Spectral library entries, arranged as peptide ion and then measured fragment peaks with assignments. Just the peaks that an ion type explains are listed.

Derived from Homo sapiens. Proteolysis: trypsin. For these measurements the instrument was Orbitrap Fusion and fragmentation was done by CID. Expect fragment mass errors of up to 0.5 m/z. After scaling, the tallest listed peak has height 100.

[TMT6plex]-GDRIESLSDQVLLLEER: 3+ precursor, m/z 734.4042
304.13	25	y2
386.87	6	y6(2+)
400.77	13	b5(2+)
402.14	9	b2
433.17	8	y3
544.47	8	b8(2+)
546.26	11	y4
547.20	5	y4 M+1
601.76	100	b9(2+) or y10(2+)
659.36	20	y5
660.29	11	y5 M+1
666.33	23	b10(2+)
701.52	7	y12(2+)
715.29	16	b11(2+)
728.76	23	parent-18(3+)
771.78	19	b12(2+)
772.48	62	y6
773.43	17	y6 M+1
828.74	43	b13(2+)
871.38	12	y7
872.46	7	y7 M+1
885.27	22	b14(2+)
900.73	13	y15(2+)
949.77	57	b15(2+)
982.54	11	b7-18 or y8-17
999.51	46	y8
1014.31	20	b16(2+)
1201.63	5	y10
1202.53	8	b9
1203.56	5	b9 M+1
Probability correct: 0.99

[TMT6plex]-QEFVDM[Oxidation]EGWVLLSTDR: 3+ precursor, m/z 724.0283
391.16	33	y3
478.17	73	y4
591.27	38	y5
592.38	17	y5 M+1
661.94	15	y11(2+)
684.42	31	b9(2+)
704.36	43	y6
705.26	22	y6 M+1
718.08	18	parent-18(3+)
733.90	87	b10(2+)
790.65	100	b11(2+)
803.40	20	y7
846.74	42	b12(2+)
898.05	24	y15-18(2+)
932.17	25	b14-18(2+)
995.54	82	b6
Probability correct: 0.98

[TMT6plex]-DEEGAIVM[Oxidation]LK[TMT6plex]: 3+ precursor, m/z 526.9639
318.72	24	y3(2+)
368.27	54	y4(2+)
376.25	100	y1
377.14	15	y1 M+1
422.60	20	b6(2+)
424.60	8	y5(2+)
472.29	56	b7(2+)
474.23	20	b2
489.21	38	y2
490.15	9	y2 M+1
521.03	24	parent-18(3+)
545.81	95	b8(2+)
593.22	11	b9-18(2+)
602.22	57	b9(2+)
636.30	38	y3
637.32	15	y3 M+1
731.26	11	b5
732.12	5	b5 M+1
735.42	9	y4
844.30	35	b6
845.40	8	b6 M+1
943.35	11	b7
Probability correct: 0.99

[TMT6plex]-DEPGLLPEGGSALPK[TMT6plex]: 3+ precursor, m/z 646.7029
376.21	3	y1
473.28	68	y2
542.98	7	y9(2+)
571.35	3	b3
586.38	15	y3
587.24	3	y3 M+1
657.40	3	y4
667.97	47	b12-18(2+)
676.70	18	b12(2+)
733.58	100	b13(2+)
741.32	4	b5
854.41	16	b6
855.40	4	b6 M+1
Probability correct: 0.99